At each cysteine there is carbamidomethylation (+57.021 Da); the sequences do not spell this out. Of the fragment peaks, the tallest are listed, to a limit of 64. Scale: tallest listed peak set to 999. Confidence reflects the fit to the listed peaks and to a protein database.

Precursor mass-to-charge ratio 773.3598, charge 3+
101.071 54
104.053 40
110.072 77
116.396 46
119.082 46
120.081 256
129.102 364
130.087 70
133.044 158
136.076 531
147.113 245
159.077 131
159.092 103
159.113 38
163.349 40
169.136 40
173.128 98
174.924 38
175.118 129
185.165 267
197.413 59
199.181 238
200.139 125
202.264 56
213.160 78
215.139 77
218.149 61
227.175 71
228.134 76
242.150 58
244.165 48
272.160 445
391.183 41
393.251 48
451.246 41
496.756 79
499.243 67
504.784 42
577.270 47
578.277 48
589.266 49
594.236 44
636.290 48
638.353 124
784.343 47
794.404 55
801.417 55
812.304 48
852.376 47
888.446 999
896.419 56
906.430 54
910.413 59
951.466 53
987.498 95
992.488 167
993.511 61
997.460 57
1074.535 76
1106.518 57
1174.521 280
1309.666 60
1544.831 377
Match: GFPHGEGTLTCSSVSYTGSFVK - highly likely
Modifications: only the fixed ones
Formula: C102H152N26O34S
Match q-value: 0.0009
Species: Trypanosoma brucei
Observed mass: 2317.058 Da
Order taken from the database: G1-L9, C11-S12, T17-S19, F20-V21
Fragment annotation:
101.071 54 n/a
104.053 40 n/a
110.072 77 imm H
116.396 46 n/a
119.082 46 n/a
120.081 256 imm F
129.102 364 y1-18
130.087 70 y1-17
133.044 158 imm C(cam)
136.076 531 imm Y
147.113 245 y1
159.077 131 n/a
159.092 103 n/a
159.113 38 n/a
163.349 40 n/a
169.136 40 n/a
173.128 98 n/a
174.924 38 n/a
175.118 129 n/a
185.165 267 n/a
197.413 59 n/a
199.181 238 n/a
200.139 125 n/a
202.264 56 n/a
213.160 78 n/a
215.139 77 n/a
218.149 61 n/a
227.175 71 n/a
228.134 76 n/a
242.150 58 n/a
244.165 48 n/a
272.160 445 int(GTL)
391.183 41 n/a
393.251 48 y3
451.246 41 n/a
496.756 79 n/a
499.243 67 b10(2+)
504.784 42 n/a
577.270 47 n/a
578.277 48 n/a
589.266 49 n/a
594.236 44 n/a
636.290 48 n/a
638.353 124 y6
784.343 47 n/a
794.404 55 n/a
801.417 55 y7
812.304 48 n/a
852.376 47 n/a
888.446 999 y8
896.419 56 b9
906.430 54 n/a
910.413 59 n/a
951.466 53 n/a
987.498 95 y9
992.488 167 n/a
993.511 61 n/a
997.460 57 b10
1074.535 76 y10
1106.518 57 n/a
1174.521 280 n/a
1309.666 60 n/a
1544.831 377 n/a

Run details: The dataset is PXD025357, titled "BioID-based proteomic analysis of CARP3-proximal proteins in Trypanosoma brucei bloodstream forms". Sample from Trypanosoma brucei. Conditions of this sample: material: cells; time: bloodstream form. The proteins underwent trypsin digestion. Instrument used: Q Exactive. Peaks come from MaxQuant's processed lists, in which most multiply charged fragments are given as 1+.